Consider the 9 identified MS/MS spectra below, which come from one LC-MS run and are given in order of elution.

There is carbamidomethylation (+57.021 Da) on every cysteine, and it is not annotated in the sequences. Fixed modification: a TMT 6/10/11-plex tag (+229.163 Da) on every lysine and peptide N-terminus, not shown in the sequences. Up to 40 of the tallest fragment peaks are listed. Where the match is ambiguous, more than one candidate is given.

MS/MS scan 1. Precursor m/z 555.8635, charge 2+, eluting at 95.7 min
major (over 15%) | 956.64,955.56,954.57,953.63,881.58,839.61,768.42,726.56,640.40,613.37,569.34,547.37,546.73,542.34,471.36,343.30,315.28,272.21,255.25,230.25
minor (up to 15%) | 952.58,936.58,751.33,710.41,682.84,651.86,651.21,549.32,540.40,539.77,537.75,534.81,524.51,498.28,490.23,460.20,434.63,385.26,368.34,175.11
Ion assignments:
- y1 +R, 175.11
- y2 +P, 272.21
- y3 +L, 385.26
- y4 +L, 498.28
- y5 +A, 569.34
- y6 +A, 640.40
- y7 +Q, 768.42
- b1 +L, 343.30
- b2 +Q, 471.36
- b3 +A, 542.34
- b4 +A, 613.37
- b5 +L, 726.56
- b6 +L, 839.61
- b7 +P, 936.58
- y7-NH3, 751.33
- a1, 315.28
- parent-H2O++, 546.73
Peptide matches: {"LQAALLPR": 0.99}

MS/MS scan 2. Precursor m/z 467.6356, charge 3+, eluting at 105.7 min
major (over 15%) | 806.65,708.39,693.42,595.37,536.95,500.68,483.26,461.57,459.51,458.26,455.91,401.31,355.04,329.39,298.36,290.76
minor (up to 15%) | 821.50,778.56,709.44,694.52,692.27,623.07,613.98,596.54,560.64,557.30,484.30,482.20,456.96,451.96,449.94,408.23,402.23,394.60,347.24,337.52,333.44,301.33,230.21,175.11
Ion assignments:
- y1 +R, 175.11
- y3 +LL, 401.31
- y4 +G, 458.26
- y5 +H, 595.37
- y5++, 298.36
- y6 +L, 708.39
- y6++, 355.04
- y7 +L, 821.50
- y10++ +PGP, 536.95
- b3 +VPG, 483.26
- b4++ +P, 290.76
- b5 +L, 693.42
- b5++, 347.24
- b6 +L, 806.65
- b8++ +HG, 500.68
- b9++ +L, 557.30
- b10++ +L, 613.98
- b2-H2O, 408.23
- a1, 301.33
- parent-H2O+++, 461.57
- y3 isotope, 402.23
- b3 isotope, 484.30
- y5 isotope, 596.54
- b5 isotope, 694.52
- y6 isotope, 709.44
Peptide matches: {"VPGPLLHGLLR": 0.99}

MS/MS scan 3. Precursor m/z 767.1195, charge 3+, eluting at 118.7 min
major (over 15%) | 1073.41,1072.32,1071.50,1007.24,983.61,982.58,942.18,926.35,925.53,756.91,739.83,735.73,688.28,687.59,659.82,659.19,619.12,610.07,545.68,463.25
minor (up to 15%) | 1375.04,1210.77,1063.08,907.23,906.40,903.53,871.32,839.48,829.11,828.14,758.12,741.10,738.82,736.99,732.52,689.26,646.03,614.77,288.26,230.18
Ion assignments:
- y2 +LR, 288.26
- y9, 925.53
- y9++, 463.25
- y10 +G, 982.58
- y12 +EV, 1210.77
- b5++, 545.68
- b6++ +E, 610.07
- b7++ +V, 659.82
- b8 +G, 1375.04
- b8++, 688.28
- b12++, 871.32
- b14++ +AA, 942.18
- b16++ +EL, 1063.08
- y9 isotope, 926.35
- y10 isotope, 983.61
Peptide matches: {"IFKLEEVGPPTAAAELR": 0.99}

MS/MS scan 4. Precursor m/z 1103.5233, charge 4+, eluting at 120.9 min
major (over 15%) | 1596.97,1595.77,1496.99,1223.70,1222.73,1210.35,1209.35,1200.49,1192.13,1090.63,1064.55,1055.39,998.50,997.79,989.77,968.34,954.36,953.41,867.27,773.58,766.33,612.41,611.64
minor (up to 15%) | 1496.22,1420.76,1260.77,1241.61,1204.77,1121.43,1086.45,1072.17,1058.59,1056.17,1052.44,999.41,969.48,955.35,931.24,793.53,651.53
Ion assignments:
- y4, 766.33
- y5 +T, 867.27
- y6 +T, 968.34
- y7 +S, 1055.39
- y9 +DA, 1241.61
- y21++, 1209.35
- y26++, 1496.22
- b6, 953.41
- b8 +PA, 1121.43
- b9 +T, 1222.73
- b11 +PT, 1420.76
- y21-NH3++ or y21-H2O++, 1200.49
- b6 isotope, 954.36
- y6 isotope, 969.48
- b9 isotope, 1223.70
Peptide matches: {"DFTVTCPATPTPTYNVPTTATAGQTVTM(ox)DASTTDCDK": 0.90}

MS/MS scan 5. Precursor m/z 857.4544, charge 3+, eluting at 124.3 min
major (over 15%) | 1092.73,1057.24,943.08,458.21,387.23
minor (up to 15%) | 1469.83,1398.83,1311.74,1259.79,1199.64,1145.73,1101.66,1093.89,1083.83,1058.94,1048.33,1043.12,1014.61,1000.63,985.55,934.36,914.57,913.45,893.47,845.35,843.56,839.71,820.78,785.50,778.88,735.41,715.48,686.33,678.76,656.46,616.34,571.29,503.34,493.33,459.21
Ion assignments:
- y3 +PDR, 387.23
- y4 +A, 458.21
- y5 +I, 571.29
- y6 +D, 686.33
- y7 +V, 785.50
- y8 +Q, 913.45
- y9 +T, 1014.61
- y10 +S, 1101.66
- y12 +PL, 1311.74
- y12++, 656.46
- b3 +SSV, 503.34
- b4 +L, 616.34
- b5 +V, 715.48
- b6 +Q, 843.56
- b7 +A, 914.57
- b8 +A, 985.55
- b9 +C, 1145.73
- b10 +N, 1259.79
- b12 +PL, 1469.83
- b12++, 735.41
- b13++ +S, 778.88
- b15++ +TQ, 893.47
- b16++ +V, 943.08
- b17++ +D, 1000.63
- b18++ +I, 1057.24
- b19++ +A, 1092.73
- y4 isotope, 459.21
Peptide matches: {"SSVLVQAACNPLSTQVDIAPDR": 0.99}

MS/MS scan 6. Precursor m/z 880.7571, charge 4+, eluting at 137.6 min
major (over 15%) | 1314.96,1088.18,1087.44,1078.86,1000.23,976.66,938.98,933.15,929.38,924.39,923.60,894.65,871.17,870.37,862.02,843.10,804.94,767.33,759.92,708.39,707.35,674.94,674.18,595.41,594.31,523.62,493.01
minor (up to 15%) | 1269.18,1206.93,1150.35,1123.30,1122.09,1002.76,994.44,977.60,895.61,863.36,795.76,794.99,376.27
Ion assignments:
- y1 +K, 376.27
- y3 +AF, 594.31
- y4 +L, 707.35
- y6 +TW, 994.44
- y11++, 759.92
- y15++, 1087.44
- y18++ +TFD, 1269.18
- b5++, 493.01
- b8++ +TFD, 674.18
- b15++, 1150.35
- b15+++, 767.33
- b16++ +L, 1206.93
- b16+++, 804.94
- b17+++ +N, 843.10
- b21+++, 1000.23
- y3 isotope, 595.41
- y4 isotope, 708.39
Peptide matches: {"KGQPDTFDPEKAPTVLNTWLAFK": 0.99}

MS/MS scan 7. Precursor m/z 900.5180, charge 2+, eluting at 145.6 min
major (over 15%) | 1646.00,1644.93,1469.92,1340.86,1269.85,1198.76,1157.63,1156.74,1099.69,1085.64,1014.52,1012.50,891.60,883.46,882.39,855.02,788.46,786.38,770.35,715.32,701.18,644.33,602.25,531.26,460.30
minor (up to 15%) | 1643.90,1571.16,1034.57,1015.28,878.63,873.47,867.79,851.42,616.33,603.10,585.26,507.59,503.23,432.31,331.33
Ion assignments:
- y5, 602.25
- y6 +L, 715.32
- y7 +A, 786.38
- y9 +LL, 1012.50
- y10 +S, 1099.69
- y11 +G, 1156.74
- y12 +I, 1269.85
- y13 +A, 1340.86
- y14 +E, 1469.92
- b1 +T, 331.33
- b2 +E, 460.30
- b3 +A, 531.26
- b4 +I, 644.33
- b5 +G, 701.18
- b6 +S, 788.46
- b8 +LL, 1014.52
- b9 +A, 1085.64
- b10 +L, 1198.76
- y5-NH3, 585.26
- y8-NH3, 882.39
- b6-H2O, 770.35
- b7-H2O, 883.46
- a2, 432.31
- a3, 503.23
- a4, 616.33
- a7, 873.47
- parent-H2O++, 891.60
- y5 isotope, 603.10
- y11 isotope, 1157.63
Peptide matches: {"TEAIGSLLALPCLGR": 0.99}

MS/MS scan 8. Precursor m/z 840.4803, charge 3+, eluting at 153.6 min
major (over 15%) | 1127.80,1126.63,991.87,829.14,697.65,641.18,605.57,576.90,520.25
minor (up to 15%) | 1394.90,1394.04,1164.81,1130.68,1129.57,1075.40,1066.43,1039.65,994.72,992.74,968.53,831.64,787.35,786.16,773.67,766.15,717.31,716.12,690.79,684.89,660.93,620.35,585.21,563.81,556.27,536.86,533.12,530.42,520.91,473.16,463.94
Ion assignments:
- y5, 585.21
- y7 +SN, 786.16
- y11, 1126.63
- y11++, 563.81
- y12++ +L, 620.35
- b4, 556.27
- b5 +C, 716.12
- b7++ +PL, 463.94
- b8 +L, 1039.65
- b8++, 520.25
- b9++ +L, 576.90
- b10++ +G, 605.57
- b11++ +A, 641.18
- b12++ +L, 697.65
- b15++ +PGD, 831.64
- y11 isotope, 1127.80
Peptide matches: {"IAAACPLLLGALPGDASNPVTLR": 0.90}

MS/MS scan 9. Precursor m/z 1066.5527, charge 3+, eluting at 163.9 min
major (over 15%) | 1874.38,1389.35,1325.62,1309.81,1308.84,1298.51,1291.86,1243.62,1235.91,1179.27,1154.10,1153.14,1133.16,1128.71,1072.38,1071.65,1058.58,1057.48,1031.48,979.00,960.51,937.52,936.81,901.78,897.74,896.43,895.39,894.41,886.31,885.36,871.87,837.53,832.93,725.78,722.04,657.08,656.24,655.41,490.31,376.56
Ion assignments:
- y1 +K, 376.56
- y5, 894.41
- y6 +Y, 1057.48
- y7 +A, 1128.71
- y20++, 1298.51
- b2 +M(ox)I, 490.31
- b14++, 885.36
- b15++ +W, 979.00
- y5 isotope, 895.39
Peptide matches: {"M(ox)ILPSNALLLEEEAWNAYPNFCK": 0.90}

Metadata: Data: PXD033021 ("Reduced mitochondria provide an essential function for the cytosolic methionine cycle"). Sample: Paratrimastix pyriformis. Experimental condition: material: cells; tmt channels: differential centrifugation subcellular fractions (LOPIT). The protease here was trypsin. Instrument used: Orbitrap Fusion. Fragmentation used: CID. The fragment scans are low resolution (about ±0.5 m/z).